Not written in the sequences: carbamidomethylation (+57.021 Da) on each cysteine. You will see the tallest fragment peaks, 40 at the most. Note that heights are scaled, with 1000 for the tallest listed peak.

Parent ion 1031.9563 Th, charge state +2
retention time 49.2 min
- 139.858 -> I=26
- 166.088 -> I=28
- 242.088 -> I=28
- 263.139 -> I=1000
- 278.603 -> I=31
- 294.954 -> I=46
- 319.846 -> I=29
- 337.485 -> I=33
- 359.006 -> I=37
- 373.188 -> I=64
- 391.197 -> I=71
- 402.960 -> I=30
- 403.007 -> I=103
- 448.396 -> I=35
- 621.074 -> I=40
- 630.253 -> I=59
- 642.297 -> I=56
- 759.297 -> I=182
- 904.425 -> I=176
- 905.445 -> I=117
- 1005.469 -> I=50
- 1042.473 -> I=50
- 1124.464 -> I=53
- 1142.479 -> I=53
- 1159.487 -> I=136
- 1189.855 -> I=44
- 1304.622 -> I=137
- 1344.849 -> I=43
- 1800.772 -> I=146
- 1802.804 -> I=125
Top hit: DSQGNQEPTTTPDAMVQPF
Reliability: good, 90%
Precursor error: +1.5 ppm; Bonds covered: 7 of 18; Protein: RNA binding protein fox-1 homolog 2 (RBFOX2, O43251); Protein positions: 17-35; Stretches of unproven order: D1-Q6, P8-T10, P12-V16
Annotation:
ion	m/z
y1+	166.088
y2+	263.139
y3+	391.197
y8+	904.425
y9+	1005.469
y12+	1304.622
b6+	630.253
b7+	759.297
b11+	1159.487
b17+	1800.772
y3-H2O+	373.188

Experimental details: Organism(s): Homo sapiens. The method of fragmentation was HCD.